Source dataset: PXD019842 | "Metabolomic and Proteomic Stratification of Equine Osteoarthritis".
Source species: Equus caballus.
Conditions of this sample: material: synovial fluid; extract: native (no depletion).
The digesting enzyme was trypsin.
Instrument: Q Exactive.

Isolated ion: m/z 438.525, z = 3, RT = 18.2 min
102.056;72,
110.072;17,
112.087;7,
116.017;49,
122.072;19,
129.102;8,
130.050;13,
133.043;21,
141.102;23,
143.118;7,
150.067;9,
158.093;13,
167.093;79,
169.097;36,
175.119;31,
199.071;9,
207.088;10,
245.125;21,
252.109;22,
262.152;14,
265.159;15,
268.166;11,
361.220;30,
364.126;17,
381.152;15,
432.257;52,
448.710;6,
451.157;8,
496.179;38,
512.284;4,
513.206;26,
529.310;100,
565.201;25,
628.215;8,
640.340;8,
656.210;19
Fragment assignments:
- 529.310: y5+
- 167.093: a1+
- 102.056: Imm-E
- 432.257: y4+
- 496.179: b4+
- 169.097: int(PA)
- 175.119: y1+
- 361.220: y3+
- 141.102: int(PA-CO)
- 252.109: b2+
- 245.125: y2-NH3+
- 133.043: Imm-C(cam)
- 656.210: b5+
- 110.072: Imm-H
- 265.159: y5++
- 381.152: b3+
- 262.152: y2+
- 158.093: y1-NH3+
- 268.166: int(PAV)
- 628.215: a5+
- 640.340: y6-H2O+
- 112.087: Imm-R-NH3
- 512.284: y5-NH3+
Likeliest peptide: (cam)-HGEDC(cam)EPAVSR - 60%; alternatively H(cam)GEDC(cam)EPAVSR - 10%
Precursor neutral mass: 1312.553 Da